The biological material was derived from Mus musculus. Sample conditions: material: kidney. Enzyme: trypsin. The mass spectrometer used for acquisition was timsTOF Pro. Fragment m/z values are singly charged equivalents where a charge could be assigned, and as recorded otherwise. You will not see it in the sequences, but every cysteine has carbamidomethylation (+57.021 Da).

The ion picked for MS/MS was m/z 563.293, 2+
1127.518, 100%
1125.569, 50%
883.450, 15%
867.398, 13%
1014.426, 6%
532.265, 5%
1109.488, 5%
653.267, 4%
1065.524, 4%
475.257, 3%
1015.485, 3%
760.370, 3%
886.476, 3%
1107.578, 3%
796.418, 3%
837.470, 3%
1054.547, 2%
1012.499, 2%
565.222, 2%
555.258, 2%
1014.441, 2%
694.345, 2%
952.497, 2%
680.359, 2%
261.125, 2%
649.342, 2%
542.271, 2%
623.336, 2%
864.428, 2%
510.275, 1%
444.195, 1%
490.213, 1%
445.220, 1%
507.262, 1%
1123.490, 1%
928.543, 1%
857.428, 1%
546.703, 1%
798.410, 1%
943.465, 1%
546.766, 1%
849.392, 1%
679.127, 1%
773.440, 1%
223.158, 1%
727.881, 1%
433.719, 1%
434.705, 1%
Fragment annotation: 433.719 [y8-NH3++], 649.342 [y6], 796.418 [y7], 883.450 [y8], 1012.499 [y9]
Peptide: IESFGSKSGK[hydroxyisobutyryl] - 30% / IESFGSK[hydroxyisobutyryl]SGK - 10%
Localization is not certain.